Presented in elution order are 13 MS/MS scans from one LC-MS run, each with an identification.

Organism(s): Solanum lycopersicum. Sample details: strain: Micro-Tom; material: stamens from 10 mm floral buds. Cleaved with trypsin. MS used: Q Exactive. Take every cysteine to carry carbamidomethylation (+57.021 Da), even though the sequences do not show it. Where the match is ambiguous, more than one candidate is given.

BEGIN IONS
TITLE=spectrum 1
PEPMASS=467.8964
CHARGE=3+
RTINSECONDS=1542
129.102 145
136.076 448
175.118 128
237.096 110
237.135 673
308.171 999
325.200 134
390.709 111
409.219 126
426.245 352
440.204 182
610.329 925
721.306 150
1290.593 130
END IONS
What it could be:
1. KYDDQAAPSPGPR (90%)
Modified residues: none; Error: -0.8 ppm; Matched intensity: 46%; Protein's organism: Solanum lycopersicum; Order not fixed by the main ion series: K1-A6, P8-S9, P10-P12
Fragment assignments: 136.08 = imm Y; 175.12 = y1; 409.22 = y4-NH3; 426.25 = y4; 610.33 = y6; 721.31 = b6

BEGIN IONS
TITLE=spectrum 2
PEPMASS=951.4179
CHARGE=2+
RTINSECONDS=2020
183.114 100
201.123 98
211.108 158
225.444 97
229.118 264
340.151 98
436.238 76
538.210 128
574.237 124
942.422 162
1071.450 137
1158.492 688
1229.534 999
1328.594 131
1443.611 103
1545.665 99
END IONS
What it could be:
1. EVETDVASECTSASSTTK (90%)
Modified residues: only the fixed ones; Error: +0.2 ppm; Matched intensity: 88%; Protein's organism: Solanum lycopersicum; Order not fixed by the main ion series: E1-V2, E3-T4, C10-S14, S15-K18
Fragment assignments: 201.12 = a2; 211.11 = b2-H2O; 229.12 = b2; 340.15 = b3-H2O; 436.24 = y4; 574.24 = b5; 942.42 = y9; 1071.45 = y10; 1158.49 = y11; 1229.53 = y12; 1328.59 = y13; 1443.61 = y14

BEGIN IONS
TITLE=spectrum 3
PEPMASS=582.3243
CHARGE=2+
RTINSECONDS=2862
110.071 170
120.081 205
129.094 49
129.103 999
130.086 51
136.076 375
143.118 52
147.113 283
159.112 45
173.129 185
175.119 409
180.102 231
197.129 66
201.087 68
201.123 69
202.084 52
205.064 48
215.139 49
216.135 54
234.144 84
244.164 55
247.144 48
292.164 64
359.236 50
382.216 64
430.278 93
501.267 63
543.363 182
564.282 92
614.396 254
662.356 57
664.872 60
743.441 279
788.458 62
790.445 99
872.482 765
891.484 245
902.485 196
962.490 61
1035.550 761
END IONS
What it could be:
1. KYEEALAAIR (99%)
Modified residues: none; Error: -0.5 ppm; Matched intensity: 47%; Protein's organism: Solanum lycopersicum; Order not fixed by the main ion series: A8-I9
Fragment assignments: 136.08 = imm Y; 175.12 = y1; 201.09 = int(EA); 292.16 = b2; 359.24 = y3; 430.28 = y4; 543.36 = y5; 614.40 = y6; 743.44 = y7; 872.48 = y8; 1035.55 = y9

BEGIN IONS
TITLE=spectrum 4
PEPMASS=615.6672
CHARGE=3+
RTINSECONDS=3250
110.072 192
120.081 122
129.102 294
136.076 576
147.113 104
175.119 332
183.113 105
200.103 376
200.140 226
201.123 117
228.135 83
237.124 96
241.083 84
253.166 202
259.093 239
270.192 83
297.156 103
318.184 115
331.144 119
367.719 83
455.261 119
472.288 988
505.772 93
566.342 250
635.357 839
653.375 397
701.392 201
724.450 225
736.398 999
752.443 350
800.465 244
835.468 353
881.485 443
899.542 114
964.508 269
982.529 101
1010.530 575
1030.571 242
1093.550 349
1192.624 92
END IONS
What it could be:
1. LRPAQSVEEVTYPTVR (99%)
Modified residues: none; Error: +0.3 ppm; Matched intensity: 78%; Protein's organism: Solanum lycopersicum; Order not fixed by the main ion series: L1-R2, P3-Q5, P13-V15
Fragment assignments: 136.08 = imm Y; 175.12 = y1; 183.11 = int(VT-H2O); 201.12 = int(VT); 228.14 = y4-NH3++; 241.08 = int(EE-H2O); 253.17 = b2-NH3; 259.09 = int(EE); 270.19 = b2; 297.16 = int(PAQ); 367.72 = b7-H2O++; 455.26 = y4-NH3; 472.29 = y4; 505.77 = b9++; 566.34 = b5; 635.36 = y5; 653.38 = b6; 724.45 = a7; 736.40 = y6; 752.44 = b7; 835.47 = y7; 881.49 = b8; 964.51 = y8; 982.53 = a9; 1010.53 = b9; 1093.55 = y9; 1192.62 = y10
Looks chimeric with: AQMVVQVEAVR (2+, m/z 615.34): 200.10 = b2; 331.14 = b3; 701.39 = y6; 800.47 = y7; 1030.57 = y9

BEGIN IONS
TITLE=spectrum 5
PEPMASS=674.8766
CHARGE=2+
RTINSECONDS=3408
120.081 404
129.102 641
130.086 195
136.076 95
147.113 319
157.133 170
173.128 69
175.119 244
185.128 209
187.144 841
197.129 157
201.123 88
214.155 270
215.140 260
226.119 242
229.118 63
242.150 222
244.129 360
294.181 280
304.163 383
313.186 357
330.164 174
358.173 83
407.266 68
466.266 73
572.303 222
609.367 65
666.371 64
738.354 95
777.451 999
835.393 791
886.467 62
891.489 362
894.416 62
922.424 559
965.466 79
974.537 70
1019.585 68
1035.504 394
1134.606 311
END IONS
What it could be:
1. TLDKNPATTLFK (99%)
Modified residues: none; Error: -0.9 ppm; Matched intensity: 58%; Protein's organism: Solanum lycopersicum; Order not fixed by the main ion series: T1-L2, P6-A7
Fragment assignments: 120.08 = imm F; 129.10 = y1-H2O; 130.09 = y1-NH3; 147.11 = y1; 187.14 = a2; 197.13 = b2-H2O; 201.12 = int(LD-CO); 215.14 = b2; 229.12 = int(LD); 244.13 = int(DK); 294.18 = y2; 330.16 = b3; 358.17 = int(DKN); 407.27 = y3; 572.30 = b5; 609.37 = y5; 666.37 = precursor-NH3++; 777.45 = y7; 891.49 = y8; 1019.59 = y9; 1134.61 = y10
Looks chimeric with: ALQISPGVYDER (2+, m/z 674.35): 175.12 = y1; 185.13 = b2; 304.16 = y2; 313.19 = b3; 835.39 = y7; 922.42 = y8; 1035.50 = y9

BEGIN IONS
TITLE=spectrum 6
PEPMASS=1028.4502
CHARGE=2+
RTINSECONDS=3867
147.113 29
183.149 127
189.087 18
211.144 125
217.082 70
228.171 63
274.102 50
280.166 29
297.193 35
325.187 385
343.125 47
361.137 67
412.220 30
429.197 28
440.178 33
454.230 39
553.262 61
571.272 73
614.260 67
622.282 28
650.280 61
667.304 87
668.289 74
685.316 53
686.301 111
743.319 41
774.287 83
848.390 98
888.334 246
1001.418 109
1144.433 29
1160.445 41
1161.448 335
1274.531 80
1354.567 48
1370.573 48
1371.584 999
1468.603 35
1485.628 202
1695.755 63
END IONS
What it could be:
1. SEGSPLNPICINCCSGYK (99%)
Modified residues: only the fixed ones; Error: -0.1 ppm; Matched intensity: 91%; Order not fixed by the main ion series: S1-E2, P5-L6, S15-Y17
Fragment assignments: 147.11 = y1; 183.15 = int(PL-CO); 189.09 = a2; 211.14 = int(PL); 217.08 = b2; 274.10 = b3; 325.19 = int(PLN); 343.13 = b4-H2O; 361.14 = b4; 412.22 = int(SPLN); 440.18 = b5-H2O; 454.23 = y4; 553.26 = b6-H2O; 571.27 = b6; 614.26 = y5; 667.30 = b7-H2O; 668.29 = b7-NH3; 685.32 = b7; 686.30 = y11++; 743.32 = y12++; 774.29 = y6; 848.39 = y14++; 888.33 = y7; 1001.42 = y8; 1161.45 = y9; 1274.53 = y10; 1354.57 = y11-NH3; 1371.58 = y11; 1468.60 = y12-NH3; 1485.63 = y12; 1695.76 = y14

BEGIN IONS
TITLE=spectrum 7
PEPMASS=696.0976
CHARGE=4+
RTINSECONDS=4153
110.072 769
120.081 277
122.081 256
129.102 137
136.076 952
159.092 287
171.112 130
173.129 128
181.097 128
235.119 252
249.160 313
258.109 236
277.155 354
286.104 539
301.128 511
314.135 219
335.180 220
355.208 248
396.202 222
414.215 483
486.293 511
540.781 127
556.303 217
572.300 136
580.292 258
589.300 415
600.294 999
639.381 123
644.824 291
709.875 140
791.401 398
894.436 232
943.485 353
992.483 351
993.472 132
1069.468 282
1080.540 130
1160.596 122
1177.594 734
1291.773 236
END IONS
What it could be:
1. HYIWPTDSSLYLQPHTSVVSDAHK (90%)
Modified residues: none; Error: +2.0 ppm; Matched intensity: 73%; Protein's organism: Solanum lycopersicum; Order not fixed by the main ion series: H1-Y2, P5-T6, D7-L10, L12-Q13, T16-D21, A22-K24
Fragment assignments: 110.07 = imm H; 129.10 = y1-H2O; 136.08 = imm Y; 159.09 = imm W; 235.12 = int(PH); 249.16 = int(YI-CO); 277.16 = int(YI); 301.13 = b2; 314.14 = int(PTD); 355.21 = y3; 396.20 = b3-H2O; 414.22 = b3; 540.78 = y10++; 572.30 = a4; 580.29 = y11-H2O++; 589.30 = y11++; 600.29 = b4; 644.82 = y12-NH3++; 709.88 = y13++; 791.40 = y14++; 943.49 = y9; 992.48 = y18++; 1069.47 = b9-H2O; 1080.54 = y10; 1177.59 = y11

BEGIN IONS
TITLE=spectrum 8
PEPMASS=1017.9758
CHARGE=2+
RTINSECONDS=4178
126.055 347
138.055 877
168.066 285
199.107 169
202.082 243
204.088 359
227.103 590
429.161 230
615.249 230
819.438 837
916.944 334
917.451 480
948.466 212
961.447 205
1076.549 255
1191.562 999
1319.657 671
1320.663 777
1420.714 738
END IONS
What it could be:
1. DSPEWTKDQEPLSAFER (99%)
Modified residues: none; Error: +2.0 ppm; Matched intensity: 74%; Order not fixed by the main ion series: D1-S2, P3-E4, P11-R17
Fragment assignments: 199.11 = int(PE-CO); 227.10 = int(PE); 429.16 = b4; 615.25 = b5; 819.44 = y7; 916.94 = y15++; 917.45 = y15++ 13C; 948.47 = y8; 1076.55 = y9; 1191.56 = y10; 1319.66 = y11; 1320.66 = y11 13C; 1420.71 = y12

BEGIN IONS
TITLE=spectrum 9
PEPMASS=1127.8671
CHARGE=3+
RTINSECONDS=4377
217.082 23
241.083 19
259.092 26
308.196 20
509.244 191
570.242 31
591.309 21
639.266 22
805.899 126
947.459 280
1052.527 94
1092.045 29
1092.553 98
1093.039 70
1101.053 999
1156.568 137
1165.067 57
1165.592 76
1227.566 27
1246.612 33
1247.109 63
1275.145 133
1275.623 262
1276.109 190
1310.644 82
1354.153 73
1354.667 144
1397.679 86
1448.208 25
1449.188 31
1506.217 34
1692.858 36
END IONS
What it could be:
1. EELDTSSAGYQPPIPADQVRPLTEYDYGGGR (90%)
Modified residues: none; Error: -0.1 ppm; Matched intensity: 71%; Protein's organism: Solanum lycopersicum; Order not fixed by the main ion series: L3-D4, A8-G9, Y10-Q11, P13-I14, P15-D17, Q18-R20, P21-D26, Y27-R31
Fragment assignments: 217.08 = int(DT); 241.08 = b2-H2O; 259.09 = b2; 308.20 = int(PPI); 509.24 = y5; 570.24 = b5-H2O; 805.90 = y14++; 947.46 = y17++; 1052.53 = y19++; 1092.05 = y20-H2O++; 1101.05 = y20++; 1156.57 = y21-NH3++; 1227.57 = y11; 1246.61 = y22++; 1247.11 = y22++ 13C; 1310.64 = y24++; 1354.15 = y25++; 1354.67 = y25++ 13C; 1397.68 = y26++; 1448.21 = y27++

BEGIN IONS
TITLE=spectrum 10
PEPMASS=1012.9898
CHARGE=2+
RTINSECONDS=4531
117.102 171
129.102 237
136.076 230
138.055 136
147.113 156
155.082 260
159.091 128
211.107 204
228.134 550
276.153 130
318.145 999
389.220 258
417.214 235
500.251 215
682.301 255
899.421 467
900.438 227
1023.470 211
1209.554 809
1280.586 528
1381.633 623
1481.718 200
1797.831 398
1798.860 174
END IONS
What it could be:
1. VQPGYVTAWNNLGDAYEK (90%)
Modified residues: none; Error: +0.5 ppm; Matched intensity: 82%; Protein's organism: Solanum lycopersicum; Order not fixed by the main ion series: V1-Q2, P3-V6, N10-L12, G13-Y16
Fragment assignments: 129.10 = y1-H2O; 136.08 = imm Y; 147.11 = y1; 155.08 = int(PG); 159.09 = imm W; 211.11 = b2-NH3; 228.13 = b2; 276.15 = y2; 318.15 = int(PGY); 417.21 = int(PGYV); 682.30 = y6; 899.42 = y16++; 1023.47 = y9; 1209.55 = y10; 1280.59 = y11; 1381.63 = y12; 1797.83 = y16

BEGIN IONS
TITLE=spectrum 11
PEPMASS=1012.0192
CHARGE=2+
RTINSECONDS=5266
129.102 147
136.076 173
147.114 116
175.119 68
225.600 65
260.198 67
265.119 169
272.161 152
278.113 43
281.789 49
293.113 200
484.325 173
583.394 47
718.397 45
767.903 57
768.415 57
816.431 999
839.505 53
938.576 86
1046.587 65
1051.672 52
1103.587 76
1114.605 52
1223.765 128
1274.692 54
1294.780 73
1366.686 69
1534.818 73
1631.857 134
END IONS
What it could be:
1. EYVPPYLDQSLSIEELK (99%)
Modified residues: none; Error: +2.0 ppm; Matched intensity: 65%; Protein's organism: Solanum lycopersicum; Order not fixed by the main ion series: E1-Y2, P5-Y6, L7-D8, Q9-L11, S12-E15
Fragment assignments: 129.10 = y1-H2O; 136.08 = imm Y; 147.11 = y1; 260.20 = y2; 265.12 = a2; 293.11 = b2; 718.40 = y6; 767.90 = y13++; 816.43 = y14++; 1046.59 = y9; 1274.69 = y11; 1534.82 = y13; 1631.86 = y14

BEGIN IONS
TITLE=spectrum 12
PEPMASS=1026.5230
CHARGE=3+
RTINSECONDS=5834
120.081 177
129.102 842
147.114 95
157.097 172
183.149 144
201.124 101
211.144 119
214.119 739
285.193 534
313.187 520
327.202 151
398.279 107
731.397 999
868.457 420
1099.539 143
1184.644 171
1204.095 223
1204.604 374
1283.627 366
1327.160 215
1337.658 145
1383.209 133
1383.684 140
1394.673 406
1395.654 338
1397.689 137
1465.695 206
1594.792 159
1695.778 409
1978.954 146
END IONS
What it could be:
1. GVGVISASPLSMGLLTEAGGPEWHPASSELK (90%)
Modified residues: none; Error: -2.2 ppm; Matched intensity: 76%; Protein's organism: Solanum lycopersicum; Order not fixed by the main ion series: G1-V2, I5-S8, P9-M12, G13-L15, T16-E17, G20-W23, P25-L30
Fragment assignments: 129.10 = a2; 147.11 = y1; 157.10 = b2; 183.15 = int(PL-CO); 201.12 = int(IS); 211.14 = int(PL); 214.12 = b3; 285.19 = a4; 313.19 = b4; 731.40 = y7; 868.46 = y8; 1204.10 = y23++; 1204.60 = y23++ 13C; 1337.66 = y12; 1383.21 = y27++; 1394.67 = y13; 1465.70 = y14; 1695.78 = y16; 1978.95 = y19

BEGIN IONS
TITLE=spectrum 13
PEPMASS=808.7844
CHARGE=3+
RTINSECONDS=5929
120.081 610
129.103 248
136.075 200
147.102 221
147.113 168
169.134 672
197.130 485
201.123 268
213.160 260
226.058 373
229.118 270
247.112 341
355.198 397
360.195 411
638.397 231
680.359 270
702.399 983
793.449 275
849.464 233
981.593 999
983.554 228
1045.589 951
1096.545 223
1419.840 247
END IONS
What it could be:
1. LVM[+15.9949]VGAPEKPVELPVFPLLM[+15.9949]GR (90%)
Modified residues: oxidation on M3 and oxidation on M20; Error: -0.3 ppm; Matched intensity: 61%; Order not fixed by the main ion series: L1-V2, G5-L13, P14-V15, P17-R22
Fragment assignments: 120.08 = imm F; 213.16 = b2; 355.20 = int(PEK); 360.20 = b3; 638.40 = y6-CH4SO; 680.36 = int(PEKPVE); 702.40 = y6; 849.46 = y7; 981.59 = y9-CH4SO; 983.55 = y18++; 1045.59 = y9; 1419.84 = y13-CH4SO